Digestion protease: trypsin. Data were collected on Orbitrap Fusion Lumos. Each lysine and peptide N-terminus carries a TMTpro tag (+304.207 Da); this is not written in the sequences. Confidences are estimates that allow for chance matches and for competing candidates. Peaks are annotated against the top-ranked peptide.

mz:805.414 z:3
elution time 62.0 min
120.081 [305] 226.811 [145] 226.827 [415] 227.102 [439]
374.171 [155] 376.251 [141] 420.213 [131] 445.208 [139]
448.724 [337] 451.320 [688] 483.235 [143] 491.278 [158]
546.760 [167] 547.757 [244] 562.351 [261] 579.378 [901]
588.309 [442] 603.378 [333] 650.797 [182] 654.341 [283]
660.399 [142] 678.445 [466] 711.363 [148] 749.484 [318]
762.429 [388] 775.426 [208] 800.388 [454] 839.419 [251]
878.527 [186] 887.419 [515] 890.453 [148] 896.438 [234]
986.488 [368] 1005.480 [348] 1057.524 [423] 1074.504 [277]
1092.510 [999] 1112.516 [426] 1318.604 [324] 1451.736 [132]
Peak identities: {"1092.510": "b8+", "579.378": "y2+", "451.320": "y1+", "678.445": "y3+", "227.102": "PE internal", "1005.480": "b7+", "603.378": "b3+", "1318.604": "b10+", "749.484": "y4+", "120.081": "imm. F", "1074.504": "b8-H2O+", "562.351": "y2-NH3+", "775.426": "b5+", "878.527": "y5+", "374.171": "PEF internal", "890.453": "b6+", "660.399": "b4+", "376.251": "b1+", "445.208": "PEFA internal"}
Call: AQVGN[+0.9840]DDSPEFAEAVQK
Confidence: secure, 99%
Alternative assignments: none
Modifications: deamidation on N5 | Cleavages seen: 13 of 16 | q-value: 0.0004 | Source protein: Protein translocase subunit SecA (secA, Q6MR29) | Protein positions: 507-523 | Measured neutral mass: 2413.220 Da | Order not shown by the fragments: Q2-V3, P9-E10, F11-A12